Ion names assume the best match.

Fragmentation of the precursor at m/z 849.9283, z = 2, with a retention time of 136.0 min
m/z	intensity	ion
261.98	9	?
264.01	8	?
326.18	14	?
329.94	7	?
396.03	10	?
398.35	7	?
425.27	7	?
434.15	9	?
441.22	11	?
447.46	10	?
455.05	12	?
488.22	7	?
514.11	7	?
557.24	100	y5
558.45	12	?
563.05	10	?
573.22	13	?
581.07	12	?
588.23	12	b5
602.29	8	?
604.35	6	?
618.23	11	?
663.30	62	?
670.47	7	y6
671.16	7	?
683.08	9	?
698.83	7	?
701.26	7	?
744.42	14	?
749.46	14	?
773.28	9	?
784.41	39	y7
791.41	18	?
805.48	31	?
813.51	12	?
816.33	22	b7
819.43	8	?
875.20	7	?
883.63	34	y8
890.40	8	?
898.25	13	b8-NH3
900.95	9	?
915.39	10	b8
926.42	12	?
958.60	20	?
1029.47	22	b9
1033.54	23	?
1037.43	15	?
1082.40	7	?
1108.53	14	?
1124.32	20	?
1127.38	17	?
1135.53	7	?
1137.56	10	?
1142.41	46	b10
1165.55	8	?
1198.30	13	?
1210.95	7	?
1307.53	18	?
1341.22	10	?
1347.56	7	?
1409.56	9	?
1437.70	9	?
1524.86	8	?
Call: DPC(+57.02)NTDLVNIPLAEK [0.90]
Molecular formula: C72H119N19O26S
Calculated mass: 1697.8294 Da
Share of listed intensity explained: 32%
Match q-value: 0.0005
Measured neutral mass: 1697.842 Da
Order not shown by the fragments: D1-T5, D6-L7, P11-K15

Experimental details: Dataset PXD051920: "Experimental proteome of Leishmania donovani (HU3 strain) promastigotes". Source species: Leishmania donovani. The sample: strain: HU3; material: promastigote cells; time: mid-logarithmic growth phase; medium: RPMI with 10% fetal bovine serum and hemin. Digestion was done with trypsin. Spectra from LTQ Orbitrap Velos. Low-resolution MS/MS; allow 0.5 m/z on fragment masses.